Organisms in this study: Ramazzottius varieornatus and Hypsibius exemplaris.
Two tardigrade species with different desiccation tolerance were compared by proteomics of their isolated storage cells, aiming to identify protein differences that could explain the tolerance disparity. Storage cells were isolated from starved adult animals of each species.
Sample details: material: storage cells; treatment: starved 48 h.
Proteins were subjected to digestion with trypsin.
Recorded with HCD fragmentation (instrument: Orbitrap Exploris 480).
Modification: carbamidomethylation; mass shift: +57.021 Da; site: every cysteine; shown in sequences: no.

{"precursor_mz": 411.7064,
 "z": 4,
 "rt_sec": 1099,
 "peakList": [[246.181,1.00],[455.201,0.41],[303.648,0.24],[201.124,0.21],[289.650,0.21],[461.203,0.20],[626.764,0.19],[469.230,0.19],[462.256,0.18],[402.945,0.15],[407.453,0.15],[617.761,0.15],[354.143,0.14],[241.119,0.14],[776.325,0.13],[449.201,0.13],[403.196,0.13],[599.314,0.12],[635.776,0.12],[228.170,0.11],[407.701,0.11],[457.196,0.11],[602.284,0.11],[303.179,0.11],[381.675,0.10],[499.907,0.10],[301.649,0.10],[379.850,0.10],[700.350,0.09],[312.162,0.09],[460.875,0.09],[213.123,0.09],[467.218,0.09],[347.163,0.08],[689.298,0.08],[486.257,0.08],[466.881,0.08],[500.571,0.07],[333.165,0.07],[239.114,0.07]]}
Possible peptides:
  KEVEHSSFTHTDVK (prob. 99%)
Modified residues: none
Matched intensity: 48%
Bond coverage: 6 of 13
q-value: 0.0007
Source protein: CAHS16 (RvY_18645-1, A0A1D1W6J1)
Precursor neutral mass: 1642.796 Da
Marked peaks:
m/z 246.181: y2
m/z 303.648: b5-17(2+)
m/z 469.230: b4-17
m/z 462.256: y4
m/z 407.453: prec-17(4+)
m/z 354.143: EHS internal
m/z 241.119: b2-17
m/z 599.314: y5
m/z 228.170: y2-18
m/z 407.701: prec-17(4+)+i
m/z 499.907: b13(3+)
m/z 312.162: b5(2+)
m/z 467.218: b12(3+)+i
m/z 347.163: b6-17(2+)
m/z 486.257: b4
m/z 466.881: b12(3+)
m/z 239.114: TH internal